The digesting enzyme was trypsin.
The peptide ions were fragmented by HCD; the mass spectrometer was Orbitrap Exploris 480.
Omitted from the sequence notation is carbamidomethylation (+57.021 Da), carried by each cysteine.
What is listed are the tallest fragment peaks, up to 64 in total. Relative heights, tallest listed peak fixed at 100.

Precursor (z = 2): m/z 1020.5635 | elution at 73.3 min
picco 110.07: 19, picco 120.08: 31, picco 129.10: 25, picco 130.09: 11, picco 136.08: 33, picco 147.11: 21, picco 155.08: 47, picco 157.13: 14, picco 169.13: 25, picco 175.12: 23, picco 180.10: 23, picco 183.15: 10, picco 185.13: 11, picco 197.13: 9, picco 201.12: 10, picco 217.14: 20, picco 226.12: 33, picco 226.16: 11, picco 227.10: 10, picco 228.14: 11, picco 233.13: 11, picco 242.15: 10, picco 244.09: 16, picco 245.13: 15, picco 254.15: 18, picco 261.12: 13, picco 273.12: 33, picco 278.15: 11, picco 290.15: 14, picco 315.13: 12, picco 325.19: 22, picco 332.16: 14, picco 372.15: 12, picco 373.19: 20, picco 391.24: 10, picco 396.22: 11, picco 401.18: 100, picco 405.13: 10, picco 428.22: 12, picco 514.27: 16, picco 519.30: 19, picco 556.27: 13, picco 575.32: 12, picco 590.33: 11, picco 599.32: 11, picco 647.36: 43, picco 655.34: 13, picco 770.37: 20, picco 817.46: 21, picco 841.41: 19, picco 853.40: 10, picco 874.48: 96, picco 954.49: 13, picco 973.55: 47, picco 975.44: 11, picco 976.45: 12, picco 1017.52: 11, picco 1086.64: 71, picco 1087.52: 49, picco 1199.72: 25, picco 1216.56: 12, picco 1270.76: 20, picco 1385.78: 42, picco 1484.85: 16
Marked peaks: 147.11 -> y1; 278.15 -> y2; 391.24 -> y3; 519.30 -> y5; 590.33 -> y6; 647.36 -> y7; 817.46 -> y9; 874.48 -> y10; 973.55 -> y11; 1086.64 -> y12; 1199.72 -> y13; 1270.76 -> y14; 1385.78 -> y15; 1484.85 -> y16; 185.13 -> b2; 242.15 -> b3; 428.22 -> b5; 556.27 -> b6; 655.34 -> b7; 770.37 -> b8; 841.41 -> b9; 954.49 -> b10; 129.10 -> y1-H2O; 130.09 -> y1-NH3; 261.12 -> y2-NH3; 157.13 -> a2; 228.14 -> internal QV; 244.09 -> internal GGE; 315.13 -> internal GEQ; 372.15 -> internal GGEQ
Rank 1: ALGGEQVDAILVGGIGAGALMK
Confidence: near certain
Modifications: none
Error: +1.9 ppm
Intensity explained: 49%
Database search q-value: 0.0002
Source protein: Diguanylate cyclase (GQ588_12120, A0A857DJ63)
Species: Dehalobacter restrictus
Neutral mass: 2039.112 Da
Order not fixed by the main ion series: A1-L2, G4-E5, G14-I15, G18-A19